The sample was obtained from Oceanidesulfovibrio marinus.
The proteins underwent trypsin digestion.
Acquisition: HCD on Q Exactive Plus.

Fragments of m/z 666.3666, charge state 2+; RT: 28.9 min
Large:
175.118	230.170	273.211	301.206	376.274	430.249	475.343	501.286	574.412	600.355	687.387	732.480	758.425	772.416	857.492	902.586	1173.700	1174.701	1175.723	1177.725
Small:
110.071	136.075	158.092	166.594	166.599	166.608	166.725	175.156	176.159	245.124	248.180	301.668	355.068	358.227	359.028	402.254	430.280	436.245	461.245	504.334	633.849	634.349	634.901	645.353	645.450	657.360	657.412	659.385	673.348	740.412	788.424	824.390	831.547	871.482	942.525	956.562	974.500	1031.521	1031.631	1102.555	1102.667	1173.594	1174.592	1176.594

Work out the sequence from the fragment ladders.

Converting the precursor at m/z 666.3666 (2+) to neutral mass gives 1330.719 Da.

From a start of water plus a proton (19.018), the y ions read from the C-terminal end:
y1 175.118: +156.100 = R
y ion 461.245: +286.127 = an unassigned stretch
y ion 659.385: +198.140 = a mass that would fit V + V
y ion 788.424: +129.039 = E
y ion 974.500: +186.076 = W
y ion 1031.521: +57.021 = G
Last y ion to whole peptide (MH+): 300.20 = A with the terminal +229.16

Reading from the N-terminal end, the b series starts at a proton (1.007):
b1 301.206: +300.199 = A with the terminal +229.16
b2 358.227: +57.021 = G
b4 673.348: +315.121 = perhaps E + W (order unknown)
b5 772.416: +99.068 = V
b6 871.482: +99.066 = V
b7 942.525: +71.043 = A
Taking water and the last b ion from MH+ leaves 371.19 = an unassigned stretch

From b 942.525, y 175.118 and the neutral mass: 215.09 = perhaps N + T, or Q + S (order unknown)

That gives [+229.1629]-AGWEVVA[215.09 Da]R; these steps do not settle the rest.

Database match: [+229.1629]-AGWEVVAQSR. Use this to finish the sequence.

The gap of 215.09 is QS, calculated 215.091.
Its calculated mass is 1330.720 Da, and the precursor gives 1330.719.

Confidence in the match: 0.99
Labelled peaks: 158.092 -> y1-NH3 | 175.118 -> y1 | 230.170 -> intact tag | 245.124 -> y2-NH3 | 273.211 -> a1 | 301.206 -> b1 | 358.227 -> b2 | 461.245 -> y4 | 645.353 -> a4 | 657.360 -> p-H2O(2+) | 659.385 -> y6 | 673.348 -> b4 | 772.416 -> b5 | 788.424 -> y7 | 871.482 -> b6 | 942.525 -> b7 | 974.500 -> y8 | 1031.521 -> y9
Apparently also in the isolation window: [+229.1629]-AEAVSAVVK[+229.1629]/2 at m/z 666.42, with 376.274 -> y1 | 430.249 -> b2 | 475.343 -> y2 | 501.286 -> b3 | 574.412 -> y3 | 600.355 -> b4 | 645.450 -> y4 | 687.387 -> b5 | 732.480 -> y5 | 758.425 -> b6 | 831.547 -> y6 | 857.492 -> b7 | 902.586 -> y7 | 956.562 -> b8 | 1031.631 -> y8